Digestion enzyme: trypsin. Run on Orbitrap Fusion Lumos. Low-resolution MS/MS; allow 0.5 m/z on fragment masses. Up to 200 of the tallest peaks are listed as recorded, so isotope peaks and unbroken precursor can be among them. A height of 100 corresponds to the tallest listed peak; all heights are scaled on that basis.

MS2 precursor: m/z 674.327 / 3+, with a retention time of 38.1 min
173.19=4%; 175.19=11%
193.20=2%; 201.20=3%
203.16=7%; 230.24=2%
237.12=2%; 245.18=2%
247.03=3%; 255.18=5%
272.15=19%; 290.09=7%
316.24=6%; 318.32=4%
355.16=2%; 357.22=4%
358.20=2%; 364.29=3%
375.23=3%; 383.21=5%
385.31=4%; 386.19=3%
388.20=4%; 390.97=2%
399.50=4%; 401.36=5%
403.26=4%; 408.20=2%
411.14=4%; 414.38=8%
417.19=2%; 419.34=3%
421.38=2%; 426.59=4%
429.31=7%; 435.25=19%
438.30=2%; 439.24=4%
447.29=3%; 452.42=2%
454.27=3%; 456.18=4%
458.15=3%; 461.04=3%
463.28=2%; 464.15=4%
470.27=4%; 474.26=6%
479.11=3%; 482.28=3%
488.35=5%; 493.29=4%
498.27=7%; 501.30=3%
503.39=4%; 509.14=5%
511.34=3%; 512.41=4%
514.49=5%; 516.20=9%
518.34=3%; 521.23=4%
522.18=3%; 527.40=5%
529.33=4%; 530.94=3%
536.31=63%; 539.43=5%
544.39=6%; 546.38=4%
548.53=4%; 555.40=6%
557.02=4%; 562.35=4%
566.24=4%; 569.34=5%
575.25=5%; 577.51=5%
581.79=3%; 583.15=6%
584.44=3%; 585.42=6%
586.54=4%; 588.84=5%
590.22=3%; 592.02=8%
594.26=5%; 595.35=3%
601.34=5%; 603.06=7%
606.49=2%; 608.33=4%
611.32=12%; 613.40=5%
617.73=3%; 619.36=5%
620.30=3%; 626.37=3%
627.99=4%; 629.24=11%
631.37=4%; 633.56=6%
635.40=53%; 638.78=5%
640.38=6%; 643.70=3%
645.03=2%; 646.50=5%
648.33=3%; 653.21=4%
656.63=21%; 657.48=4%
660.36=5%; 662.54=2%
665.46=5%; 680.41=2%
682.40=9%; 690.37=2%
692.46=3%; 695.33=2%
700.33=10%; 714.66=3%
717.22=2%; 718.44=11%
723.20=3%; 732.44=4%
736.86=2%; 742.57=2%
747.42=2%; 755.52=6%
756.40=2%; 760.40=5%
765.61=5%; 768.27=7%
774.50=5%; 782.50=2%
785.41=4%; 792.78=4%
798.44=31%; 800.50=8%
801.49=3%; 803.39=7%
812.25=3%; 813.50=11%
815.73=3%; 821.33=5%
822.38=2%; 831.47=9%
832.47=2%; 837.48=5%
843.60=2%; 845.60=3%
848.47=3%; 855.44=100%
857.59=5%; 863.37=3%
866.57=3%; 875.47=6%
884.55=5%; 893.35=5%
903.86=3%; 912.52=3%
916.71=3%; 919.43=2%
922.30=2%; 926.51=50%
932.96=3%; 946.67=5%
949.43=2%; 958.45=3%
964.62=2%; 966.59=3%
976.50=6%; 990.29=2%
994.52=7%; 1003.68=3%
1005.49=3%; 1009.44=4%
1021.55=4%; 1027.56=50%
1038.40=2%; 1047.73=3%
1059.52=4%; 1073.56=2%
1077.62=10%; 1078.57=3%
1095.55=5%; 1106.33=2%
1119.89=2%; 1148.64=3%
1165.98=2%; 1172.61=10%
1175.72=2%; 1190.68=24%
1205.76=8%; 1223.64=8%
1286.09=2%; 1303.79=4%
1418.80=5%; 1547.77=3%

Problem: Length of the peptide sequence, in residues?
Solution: It has 18 residues.

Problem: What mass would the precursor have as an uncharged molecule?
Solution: That works out to 2019.959 Da: (m/z − 1.00728) × 3.

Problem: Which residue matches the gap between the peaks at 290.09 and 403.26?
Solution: The two peaks differ by 113.17; this matches leucine or isoleucine (L/I), residue mass 113.08.

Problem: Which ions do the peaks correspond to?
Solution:
mz,ion
175.19,y1
203.16,b2
272.15,y2 or b3-H2O
290.09,b3
403.26,b4
435.25,y3
474.26,b5
536.31,y4
635.40,y5
700.33,b7-H2O
718.44,b7
798.44,y6
813.50,b8-H2O
831.47,b8
832.47,b8 M+1
855.44,y7
926.51,y8
994.52,b9
1027.56,y9
1077.62,b10-H2O
1078.57,b10-H2O M+1
1095.55,b10
1172.61,y10-H2O
1190.68,y10
1223.64,b12
1303.79,y11
1418.80,y12
1547.77,y13

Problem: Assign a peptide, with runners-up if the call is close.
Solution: AMSLAEDLYTAGYVTYPR (prob. 99%)

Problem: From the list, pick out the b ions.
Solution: b2, b3, b4, b5, b7, b8, b9, b10 and b12.

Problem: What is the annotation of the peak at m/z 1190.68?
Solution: It is y10 at m/z 1190.68: the last 10 residues (YTAGYVTYPR), charge 1+.